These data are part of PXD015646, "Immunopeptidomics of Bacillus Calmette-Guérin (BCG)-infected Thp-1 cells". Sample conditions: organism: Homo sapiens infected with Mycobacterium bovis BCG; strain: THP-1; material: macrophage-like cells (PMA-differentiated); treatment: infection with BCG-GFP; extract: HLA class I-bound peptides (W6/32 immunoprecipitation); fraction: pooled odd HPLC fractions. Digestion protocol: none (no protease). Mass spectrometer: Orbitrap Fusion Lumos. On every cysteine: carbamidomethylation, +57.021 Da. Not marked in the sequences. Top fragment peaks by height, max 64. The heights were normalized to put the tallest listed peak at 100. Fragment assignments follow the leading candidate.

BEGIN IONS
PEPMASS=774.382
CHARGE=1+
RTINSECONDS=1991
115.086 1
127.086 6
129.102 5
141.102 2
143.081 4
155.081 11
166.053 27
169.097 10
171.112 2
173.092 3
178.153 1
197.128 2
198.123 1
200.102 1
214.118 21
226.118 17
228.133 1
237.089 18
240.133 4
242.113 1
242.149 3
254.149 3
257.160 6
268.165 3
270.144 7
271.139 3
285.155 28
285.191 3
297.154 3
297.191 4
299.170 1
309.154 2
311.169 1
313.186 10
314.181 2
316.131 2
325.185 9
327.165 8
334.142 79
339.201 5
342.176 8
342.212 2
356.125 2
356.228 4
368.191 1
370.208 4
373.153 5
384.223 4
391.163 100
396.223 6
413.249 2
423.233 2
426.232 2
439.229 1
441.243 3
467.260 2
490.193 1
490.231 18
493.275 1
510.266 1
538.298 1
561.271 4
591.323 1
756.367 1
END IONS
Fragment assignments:
ion	m/z
a2	115.086
GP-CO internal	127.086
PA-CO internal	141.102
b2	143.081
GP internal	155.081
y1	166.053
PA internal	169.097
AV internal	171.112
y2-CH4SO	173.092
b3	214.118
GPA internal	226.118
AVG internal	228.133
y2	237.089
AAV internal	242.149
VGP internal	254.149
a4	257.160
y3-CH4SO	270.144
b4	285.155
AAVG internal	299.170
AAAV internal	313.186
y3-H2O	316.131
AVGP internal	325.185
y4-CH4SO	327.165
y3	334.142
a5	356.228
y4-H2O	373.153
b5	384.223
y4	391.163
a6	413.249
b6-H2O	423.233
y5-CH4SO	426.232
b6	441.243
y5	490.231
b7	538.298
y6	561.271
b8-H2O	591.323
precursor-H2O	756.367
Putative peptide: AAAAVGPAM[Oxidation]
Estimated confidence: 99%
Runners-up: none
Molecular formula: C32H55N9O11S
Theoretical neutral mass: 773.3742 Da
Matched intensity: 86%
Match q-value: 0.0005
Protein: Activating signal cointegrator 1 complex subunit 2 (ASCC2, Q9H1I8)
Location: 455-463
Order not shown by the fragments: none